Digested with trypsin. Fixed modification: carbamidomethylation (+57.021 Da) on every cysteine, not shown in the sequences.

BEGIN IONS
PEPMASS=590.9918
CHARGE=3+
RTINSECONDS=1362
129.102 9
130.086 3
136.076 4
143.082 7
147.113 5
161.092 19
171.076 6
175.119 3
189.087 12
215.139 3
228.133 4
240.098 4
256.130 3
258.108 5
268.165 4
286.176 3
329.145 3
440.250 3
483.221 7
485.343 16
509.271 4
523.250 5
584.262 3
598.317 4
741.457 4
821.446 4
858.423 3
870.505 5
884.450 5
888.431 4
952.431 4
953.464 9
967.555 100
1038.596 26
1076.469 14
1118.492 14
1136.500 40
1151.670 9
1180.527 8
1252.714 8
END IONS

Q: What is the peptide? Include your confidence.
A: TSSATATLAPEQQPLKK
Posterior probability: 99%

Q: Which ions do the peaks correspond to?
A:
- y1, 147.113
- y4, 485.343
- y6, 741.457
- y7, 870.505
- y8, 967.555
- y9, 1038.596
- y10, 1151.670
- y11, 1252.714
- b2, 189.087
- y1-H2O, 129.102
- y1-NH3, 130.086
- b2-H2O, 171.076
- b3-H2O, 258.108
- b4-H2O, 329.145
- a2, 161.092
- internal-TL, 215.139
- internal-ATL-H2O, 268.165
- internal-ATL, 286.176
- internal-PEQQ, 483.221